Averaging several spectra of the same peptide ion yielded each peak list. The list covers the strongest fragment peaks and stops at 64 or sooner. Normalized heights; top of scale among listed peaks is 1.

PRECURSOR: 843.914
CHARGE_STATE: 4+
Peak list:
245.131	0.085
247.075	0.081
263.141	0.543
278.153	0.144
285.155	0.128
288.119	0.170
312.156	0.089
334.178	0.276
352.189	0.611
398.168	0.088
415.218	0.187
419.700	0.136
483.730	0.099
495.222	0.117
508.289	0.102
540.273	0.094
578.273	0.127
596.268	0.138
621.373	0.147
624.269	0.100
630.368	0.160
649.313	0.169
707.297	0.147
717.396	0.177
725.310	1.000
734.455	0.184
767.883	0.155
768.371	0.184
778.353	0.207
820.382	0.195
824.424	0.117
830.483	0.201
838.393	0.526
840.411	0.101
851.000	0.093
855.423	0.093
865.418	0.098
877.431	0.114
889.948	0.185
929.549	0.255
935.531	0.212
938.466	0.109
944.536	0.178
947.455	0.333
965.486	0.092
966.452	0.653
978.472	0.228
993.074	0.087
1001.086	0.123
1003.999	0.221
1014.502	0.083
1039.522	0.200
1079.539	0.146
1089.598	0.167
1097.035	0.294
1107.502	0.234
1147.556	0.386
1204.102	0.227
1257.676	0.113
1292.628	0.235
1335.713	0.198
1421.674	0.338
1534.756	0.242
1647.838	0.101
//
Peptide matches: {"TPPGAGDEIQLTDAIDMLIEKETVEAYHMKG": "confident"}
Modifications: none; Intensity explained: 52%; Species: Escherichia coli; Residues whose order the peaks leave open: T1-D7, K21-T23, V24-G31
Fragment ions: int. ML at 245.13, int. DM at 247.08, b3-H2O at 278.15, int. TDA at 288.12, y8^3 at 312.16, int. PGAGD at 398.17, int. PPGAGD at 495.22, b7 at 596.27, b8-H2O at 707.30, b8 at 725.31, y13^2 at 767.88, b9-H2O at 820.38, y14^2 at 824.42, b9 at 838.39, y15^2 at 889.95, a10 at 938.47, y16^2 at 947.46, b10 at 966.45, y17^2 at 1004.00, y18^2 at 1039.52, b11 at 1079.54, y19^2 at 1097.04, y20^2 at 1147.56, y21^2 at 1204.10, y11 at 1292.63, y12 at 1421.67, y13 at 1534.76, y14 at 1647.84

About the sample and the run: The sample analysed here came from Escherichia coli. Fragmentation | HCD.